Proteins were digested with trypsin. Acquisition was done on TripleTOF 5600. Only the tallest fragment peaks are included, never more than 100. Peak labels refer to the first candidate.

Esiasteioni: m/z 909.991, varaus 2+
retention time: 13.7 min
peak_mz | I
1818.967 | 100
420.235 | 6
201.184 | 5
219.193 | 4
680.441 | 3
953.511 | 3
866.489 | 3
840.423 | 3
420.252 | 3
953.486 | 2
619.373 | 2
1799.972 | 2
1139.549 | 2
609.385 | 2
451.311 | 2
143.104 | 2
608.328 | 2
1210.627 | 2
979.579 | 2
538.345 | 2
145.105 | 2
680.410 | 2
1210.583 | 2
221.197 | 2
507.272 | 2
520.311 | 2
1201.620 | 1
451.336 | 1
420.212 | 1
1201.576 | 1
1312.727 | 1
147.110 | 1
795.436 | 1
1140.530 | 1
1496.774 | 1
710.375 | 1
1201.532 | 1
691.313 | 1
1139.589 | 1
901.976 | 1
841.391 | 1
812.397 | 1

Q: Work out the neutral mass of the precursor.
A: 1817.967 Da; that is (m/z − 1.00728) times 2.

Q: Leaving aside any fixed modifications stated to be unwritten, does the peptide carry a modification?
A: Yes. Present: an iTRAQ 8-plex tag on the N-terminus and an iTRAQ 8-plex tag on K12.

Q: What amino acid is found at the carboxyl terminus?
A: Lysine, written K.

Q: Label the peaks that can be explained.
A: 451.311 y1 +K[iTRAQ8plex], 538.345 y2 +S, 609.385 y3 +A, 795.436 y5 +DA, 866.489 y6 +A, 979.579 y7 +I, 1312.727 y10 +TTM, 420.235 b1 +[iTRAQ8plex]-D, 507.272 b2 +S, 608.328 b3 +T, 840.423 b5 +TM, 953.486 b6 +I, 1139.549 b8 +AD, 1210.583 b9 +A, 1818.967 precursor

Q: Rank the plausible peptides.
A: [iTRAQ8plex]-DSTTMIADAASK[iTRAQ8plex] (confident, 99%)

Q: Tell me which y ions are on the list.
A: y1, y2, y3, y5, y6, y7 and y10.

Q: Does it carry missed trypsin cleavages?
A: No missed sites.

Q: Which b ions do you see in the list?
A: b1, b2, b3, b5, b6, b8 and b9.